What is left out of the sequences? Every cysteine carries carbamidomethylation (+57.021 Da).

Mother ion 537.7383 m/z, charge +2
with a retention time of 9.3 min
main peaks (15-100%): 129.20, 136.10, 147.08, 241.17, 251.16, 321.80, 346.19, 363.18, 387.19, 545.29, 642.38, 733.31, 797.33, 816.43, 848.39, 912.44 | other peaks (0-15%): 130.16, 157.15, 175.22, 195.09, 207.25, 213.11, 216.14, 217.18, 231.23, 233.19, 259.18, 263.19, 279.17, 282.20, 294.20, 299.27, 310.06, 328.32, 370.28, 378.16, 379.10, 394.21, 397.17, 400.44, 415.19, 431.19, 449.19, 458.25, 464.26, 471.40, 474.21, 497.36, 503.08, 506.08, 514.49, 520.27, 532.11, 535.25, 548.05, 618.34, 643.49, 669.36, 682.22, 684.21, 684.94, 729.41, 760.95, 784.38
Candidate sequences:
- EESSPSAPDR: 0.99
Precursor error: -0.5 ppm | Bonds covered: 7 of 9 | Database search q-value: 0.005 | Protein: EF-hand calcium-binding domain-containing protein 4B (CRACR2A, Q9BSW2) | Position in protein: 535-544
Ion assignments: {"y_1-H2O": 157.15, "y_1": 175.22, "a_2": 231.23, "b_2-H2O": 241.17, "b_2": 259.18, "y_6++": 321.80, "b_3": 346.19, "y_3-NH3": 370.28, "y_3": 387.19, "b_4-H2O": 415.19, "y_4": 458.25, "y_5": 545.29, "y_6": 642.38, "y_6 13C": 643.49, "y_7": 729.41, "y_8": 816.43}

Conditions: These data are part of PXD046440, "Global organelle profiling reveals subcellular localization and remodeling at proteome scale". The study covers Homo sapiens and Human coronavirus OC43. Conditions of this sample: strain: HEK293; material: cells. Proteins were digested with trypsin. Data were collected with HCD fragmentation on Orbitrap Fusion Lumos. MS2 resolution: low (0.5 m/z tolerance).